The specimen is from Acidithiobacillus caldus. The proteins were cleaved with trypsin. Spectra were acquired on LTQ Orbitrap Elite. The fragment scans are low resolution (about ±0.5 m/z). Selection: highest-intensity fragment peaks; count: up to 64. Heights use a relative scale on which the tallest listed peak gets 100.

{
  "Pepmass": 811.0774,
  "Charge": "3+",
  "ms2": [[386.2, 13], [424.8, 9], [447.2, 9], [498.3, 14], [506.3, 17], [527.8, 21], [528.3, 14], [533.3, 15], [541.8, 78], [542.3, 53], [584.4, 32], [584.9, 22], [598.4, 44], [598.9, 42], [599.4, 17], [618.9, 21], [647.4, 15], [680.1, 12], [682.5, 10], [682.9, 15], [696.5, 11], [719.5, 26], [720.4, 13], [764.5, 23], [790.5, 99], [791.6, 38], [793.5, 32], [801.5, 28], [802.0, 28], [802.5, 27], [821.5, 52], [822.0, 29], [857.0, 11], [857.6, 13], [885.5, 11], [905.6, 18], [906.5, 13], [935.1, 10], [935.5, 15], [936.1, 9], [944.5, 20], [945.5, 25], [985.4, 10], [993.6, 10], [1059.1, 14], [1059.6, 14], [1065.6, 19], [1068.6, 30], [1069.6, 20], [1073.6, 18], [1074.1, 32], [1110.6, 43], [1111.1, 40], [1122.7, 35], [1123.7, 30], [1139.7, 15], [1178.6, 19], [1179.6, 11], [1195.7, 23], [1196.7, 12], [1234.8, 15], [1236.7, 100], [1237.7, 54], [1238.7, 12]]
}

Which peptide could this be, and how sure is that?
RRFMEQYALPAYDAGVLTSSR (confidence 99%)

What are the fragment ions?
b6^2	424.8
b7^2	506.3
b8^2	541.8
b9^2	598.4
y12^2	618.9
b11^2	682.5
y7	719.5
y8	790.5
y8 iso1	791.6
b13^2	821.5
b15^2	885.5
y9	905.6
y9 iso1	906.5
b16^2	935.1
b7-H2O	993.6
y10	1068.6
y10 iso1	1069.6
y11	1139.7
b9-NH3	1178.6
b9-NH3 iso1	1179.6
b9	1195.7
b9 iso1	1196.7
y12	1236.7
y12 iso1	1237.7

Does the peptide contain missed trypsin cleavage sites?
2 in total, after R1 and R2.

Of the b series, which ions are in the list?
b6, b7, b8, b9, b11, b13, b15 and b16.